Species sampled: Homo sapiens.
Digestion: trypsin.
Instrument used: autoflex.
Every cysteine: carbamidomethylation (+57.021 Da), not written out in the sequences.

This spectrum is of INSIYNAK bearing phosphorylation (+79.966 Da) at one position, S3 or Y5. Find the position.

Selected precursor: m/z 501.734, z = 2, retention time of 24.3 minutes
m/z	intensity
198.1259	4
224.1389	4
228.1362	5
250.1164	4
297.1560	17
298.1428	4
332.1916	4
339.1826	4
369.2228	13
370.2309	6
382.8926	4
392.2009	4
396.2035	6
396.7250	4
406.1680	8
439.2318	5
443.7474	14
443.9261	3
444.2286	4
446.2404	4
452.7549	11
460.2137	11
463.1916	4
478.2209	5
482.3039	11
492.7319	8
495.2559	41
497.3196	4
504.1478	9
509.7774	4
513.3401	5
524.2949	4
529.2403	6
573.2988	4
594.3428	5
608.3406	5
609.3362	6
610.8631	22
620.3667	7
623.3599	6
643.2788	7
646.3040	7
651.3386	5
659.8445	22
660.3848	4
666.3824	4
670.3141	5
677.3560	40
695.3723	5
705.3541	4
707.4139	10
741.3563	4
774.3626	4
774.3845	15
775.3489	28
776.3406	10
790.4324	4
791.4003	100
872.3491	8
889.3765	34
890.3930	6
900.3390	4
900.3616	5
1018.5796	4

When tested against y4 at 495.2559 and y5 at 608.3406, the placement at S3 holds and the placement at Y5 does not. Result: site S3, INS[+79.9663]IYNAK.

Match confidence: 0.98
Ion assignments:
- 332.19: y3
- 495.26: y4
- 608.34: y5
- 775.35: y6
- 889.38: y7
- 228.14: b2
- 478.22: y4-17
- 677.36: y6-98
- 339.18: y6-98^2
- 791.40: y7-98
- 872.35: y7-17
- 396.20: y7-98^2
- 297.16: b3-98
- 573.30: b5-98
- 452.75: prec-98^2
- 492.73: prec-18^2